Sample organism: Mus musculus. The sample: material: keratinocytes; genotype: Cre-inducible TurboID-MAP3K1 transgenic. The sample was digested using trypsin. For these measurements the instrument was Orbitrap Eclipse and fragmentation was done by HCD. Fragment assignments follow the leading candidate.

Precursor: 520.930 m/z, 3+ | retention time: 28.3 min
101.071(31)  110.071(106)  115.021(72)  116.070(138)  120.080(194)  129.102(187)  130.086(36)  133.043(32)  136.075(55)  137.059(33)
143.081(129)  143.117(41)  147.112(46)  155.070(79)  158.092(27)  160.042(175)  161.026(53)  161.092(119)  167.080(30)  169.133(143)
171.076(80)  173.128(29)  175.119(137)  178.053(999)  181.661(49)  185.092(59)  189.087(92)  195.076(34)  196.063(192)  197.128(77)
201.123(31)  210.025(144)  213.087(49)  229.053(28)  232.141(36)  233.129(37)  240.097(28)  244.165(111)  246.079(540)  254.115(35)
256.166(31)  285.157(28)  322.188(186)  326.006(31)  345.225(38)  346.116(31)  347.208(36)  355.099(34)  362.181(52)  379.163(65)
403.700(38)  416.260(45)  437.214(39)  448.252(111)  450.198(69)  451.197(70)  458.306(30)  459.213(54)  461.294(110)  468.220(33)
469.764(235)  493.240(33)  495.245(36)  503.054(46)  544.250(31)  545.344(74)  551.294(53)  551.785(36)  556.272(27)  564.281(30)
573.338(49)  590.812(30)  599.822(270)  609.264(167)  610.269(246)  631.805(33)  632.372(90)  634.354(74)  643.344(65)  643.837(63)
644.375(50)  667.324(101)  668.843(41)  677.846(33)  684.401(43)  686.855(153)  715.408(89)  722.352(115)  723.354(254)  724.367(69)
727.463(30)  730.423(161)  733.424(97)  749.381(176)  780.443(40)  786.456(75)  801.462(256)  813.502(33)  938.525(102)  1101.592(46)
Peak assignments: y1 = 175.119; y3 = 416.260; y6 = 730.423; y7 = 801.462; y8 = 938.525; y8^2 = 469.764; y9 = 1101.592; y9^2 = 551.294; y10^2 = 599.822; y11^2 = 643.344; y12^2 = 686.855; b2 = 189.087; y1-17 = 158.092; y10-18^2 = 590.812; y12-18^2 = 677.846; b2-18 = 171.076; a2 = 161.092; immonium Q = 101.071; immonium H = 110.071; immonium Y = 136.075
Match: STSSPYHASNLLQR
Reliability: 99%
PTMs: none
Bond coverage: 9 of 13
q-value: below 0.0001
Protein: Inactive tyrosine-protein kinase PEAK1 (Peak1, Q69Z38)
Organism: Mus musculus
Observed mass: 1559.768 Da
Probable co-eluting peptide: AAIAAAAAAAAAK (2+, m/z 521.31): b2 = 143.081; y1 = 147.112; b3 = 256.166; y7 = 573.338; y8 = 644.375; y9 = 715.408